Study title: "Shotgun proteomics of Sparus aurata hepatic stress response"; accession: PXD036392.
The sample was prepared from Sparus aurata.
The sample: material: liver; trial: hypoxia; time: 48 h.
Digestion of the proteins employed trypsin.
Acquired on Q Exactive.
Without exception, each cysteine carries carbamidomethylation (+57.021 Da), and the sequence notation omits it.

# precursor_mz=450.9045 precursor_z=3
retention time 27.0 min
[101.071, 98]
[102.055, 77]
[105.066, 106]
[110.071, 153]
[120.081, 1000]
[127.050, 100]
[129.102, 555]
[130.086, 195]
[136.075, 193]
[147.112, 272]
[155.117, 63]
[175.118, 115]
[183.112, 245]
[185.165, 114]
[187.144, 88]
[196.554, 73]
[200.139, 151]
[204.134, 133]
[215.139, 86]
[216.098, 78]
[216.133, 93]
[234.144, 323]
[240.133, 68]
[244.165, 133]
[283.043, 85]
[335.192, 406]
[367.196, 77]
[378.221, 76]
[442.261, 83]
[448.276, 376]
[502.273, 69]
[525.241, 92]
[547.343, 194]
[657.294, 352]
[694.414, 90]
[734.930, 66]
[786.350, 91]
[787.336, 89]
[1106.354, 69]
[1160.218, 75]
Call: KQNGNDFVITSK - very high, 99%
Formula: C58H95N17O20 | Precursor mass error: -1.7 ppm | Cleavages seen: 6 of 11 | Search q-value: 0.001 | Observed mass: 1349.692 Da | Peptide ends: one end was not made by the enzyme | Stretches of unproven order: K1-D6
Ions assigned:
* 101.07 = imm(Q)
* 120.08 = b2-H2O²⁺
* 129.10 = y1-H2O
* 130.09 = y1-NH3
* 147.11 = y1
* 187.14 = int. IT-CO
* 215.14 = int. IT
* 216.13 = y2-H2O
* 234.14 = y2
* 240.13 = b2-NH3
* 335.19 = y3
* 448.28 = y4
* 525.24 = b5-NH3
* 547.34 = y5
* 657.29 = b6
* 694.41 = y6
* 786.35 = b7-H2O
* 787.34 = b7-NH3